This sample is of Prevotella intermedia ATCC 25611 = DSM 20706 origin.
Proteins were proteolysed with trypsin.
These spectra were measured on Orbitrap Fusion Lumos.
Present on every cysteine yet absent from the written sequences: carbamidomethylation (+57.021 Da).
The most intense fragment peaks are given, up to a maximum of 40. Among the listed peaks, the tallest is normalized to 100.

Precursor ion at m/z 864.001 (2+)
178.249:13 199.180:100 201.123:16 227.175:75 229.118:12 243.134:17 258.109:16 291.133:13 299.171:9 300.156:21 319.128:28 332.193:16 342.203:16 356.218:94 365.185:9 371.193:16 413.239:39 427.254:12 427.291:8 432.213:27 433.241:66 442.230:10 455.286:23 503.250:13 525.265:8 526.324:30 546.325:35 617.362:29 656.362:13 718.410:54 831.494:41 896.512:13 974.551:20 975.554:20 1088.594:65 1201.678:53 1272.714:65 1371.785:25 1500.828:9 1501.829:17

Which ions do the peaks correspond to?
332.193 y3 | 433.241 y4 | 546.325 y5 | 617.362 y6 | 718.410 y7 | 831.494 y8 | 974.551 y9 | 1088.594 y10 | 1201.678 y11 | 1272.714 y12 | 1371.785 y13 | 1500.828 y14 | 227.175 b2 | 356.218 b3 | 455.286 b4 | 526.324 b5 | 896.512 b8 | 199.180 a2 | 427.291 a4 | 201.123 internal EV-CO | 229.118 internal EV | 243.134 internal IE | 258.109 internal NE(+14.02) | 299.171 internal AIN | 300.156 internal EVA | 342.203 internal IEV | 371.193 internal INE(+14.02) | 413.239 internal IEVA | 442.230 internal AINE(+14.02) | 975.554 y9 isotope

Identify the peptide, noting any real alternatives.
1) IIEVAINE(+14.02)ITAITGQK: good, 90%

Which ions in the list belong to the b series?
b2, b3, b4, b5 and b8.